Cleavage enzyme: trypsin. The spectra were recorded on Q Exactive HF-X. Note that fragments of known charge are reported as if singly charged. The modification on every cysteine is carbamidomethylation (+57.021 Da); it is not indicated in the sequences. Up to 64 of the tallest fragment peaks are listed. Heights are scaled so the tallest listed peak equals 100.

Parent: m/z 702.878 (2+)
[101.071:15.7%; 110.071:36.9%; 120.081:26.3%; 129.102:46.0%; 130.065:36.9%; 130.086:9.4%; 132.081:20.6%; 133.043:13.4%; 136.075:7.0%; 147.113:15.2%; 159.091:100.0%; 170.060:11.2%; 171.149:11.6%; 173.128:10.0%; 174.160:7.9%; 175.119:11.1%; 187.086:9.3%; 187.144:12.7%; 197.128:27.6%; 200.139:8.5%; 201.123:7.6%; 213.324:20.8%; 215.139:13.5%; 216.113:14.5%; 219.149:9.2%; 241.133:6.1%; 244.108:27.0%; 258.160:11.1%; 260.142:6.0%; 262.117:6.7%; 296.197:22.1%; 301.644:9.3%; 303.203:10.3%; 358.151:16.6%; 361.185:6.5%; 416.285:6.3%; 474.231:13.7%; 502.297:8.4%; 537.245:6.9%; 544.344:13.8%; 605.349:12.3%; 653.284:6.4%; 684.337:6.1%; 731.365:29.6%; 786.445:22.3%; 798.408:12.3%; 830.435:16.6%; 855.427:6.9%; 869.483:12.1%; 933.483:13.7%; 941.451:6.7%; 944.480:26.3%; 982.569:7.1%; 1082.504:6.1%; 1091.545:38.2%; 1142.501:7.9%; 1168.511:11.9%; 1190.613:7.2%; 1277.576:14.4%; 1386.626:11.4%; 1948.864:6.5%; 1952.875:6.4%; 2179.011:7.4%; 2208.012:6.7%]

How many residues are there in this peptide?
Peptide length = 12 residues.

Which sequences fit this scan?
LTVFNVNDNQIK (confident)

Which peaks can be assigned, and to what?
147.113 y1+, 502.297 y4+, 731.365 y6+, 830.435 y7+, 944.480 y8+, 1091.545 y9+, 1190.613 y10+, 215.139 b2+, 129.102 y1-H2O+, 130.086 y1-NH3+, 197.128 b2-H2O+, 296.197 b3-H2O+, 187.144 a2+, 361.185 VFN internal, 101.071 imm(Q), 120.081 imm(F)